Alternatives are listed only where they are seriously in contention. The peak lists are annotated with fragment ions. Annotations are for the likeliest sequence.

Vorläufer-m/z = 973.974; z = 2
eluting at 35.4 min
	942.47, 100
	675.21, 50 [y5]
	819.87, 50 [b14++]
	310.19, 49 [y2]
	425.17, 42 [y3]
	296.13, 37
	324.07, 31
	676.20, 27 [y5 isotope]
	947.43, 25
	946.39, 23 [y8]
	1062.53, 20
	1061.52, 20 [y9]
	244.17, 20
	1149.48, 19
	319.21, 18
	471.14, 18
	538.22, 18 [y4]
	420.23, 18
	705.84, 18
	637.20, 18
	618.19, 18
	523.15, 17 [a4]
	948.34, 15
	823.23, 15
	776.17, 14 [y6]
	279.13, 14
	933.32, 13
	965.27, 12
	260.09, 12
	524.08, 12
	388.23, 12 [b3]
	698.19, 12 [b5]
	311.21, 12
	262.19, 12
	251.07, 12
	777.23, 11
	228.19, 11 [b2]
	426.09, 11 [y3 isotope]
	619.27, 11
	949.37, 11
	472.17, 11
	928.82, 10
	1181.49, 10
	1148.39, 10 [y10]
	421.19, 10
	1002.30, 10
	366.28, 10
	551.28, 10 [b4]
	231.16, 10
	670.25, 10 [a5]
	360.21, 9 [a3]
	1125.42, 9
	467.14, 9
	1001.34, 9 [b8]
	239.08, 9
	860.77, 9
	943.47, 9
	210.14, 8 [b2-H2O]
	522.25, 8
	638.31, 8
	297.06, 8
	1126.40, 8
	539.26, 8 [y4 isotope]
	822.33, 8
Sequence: KVC[+57.0215]YFTSN[+0.9840]GITHIDYK 0.98
PTMs: carbamidomethylation on C3 and deamidation on N8 | Monoisotopic mass: 1945.9244 Da | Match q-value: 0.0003 | From protein: Small ribosomal subunit protein bS18 (rpsR, P21475) | Taxon: Bacillus subtilis | Observed mass: 1945.933 Da | Order not fixed by the main ion series: K1-V2, G9-I10, Y15-K16

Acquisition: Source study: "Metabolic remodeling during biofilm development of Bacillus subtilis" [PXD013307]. In terms of species, the sample is from Bacillus subtilis subsp. subtilis NCIB 3610 = ATCC 6051 = DSM 10. Digestion was done with trypsin. These are HCD spectra. MS2 resolution: low (0.5 m/z tolerance).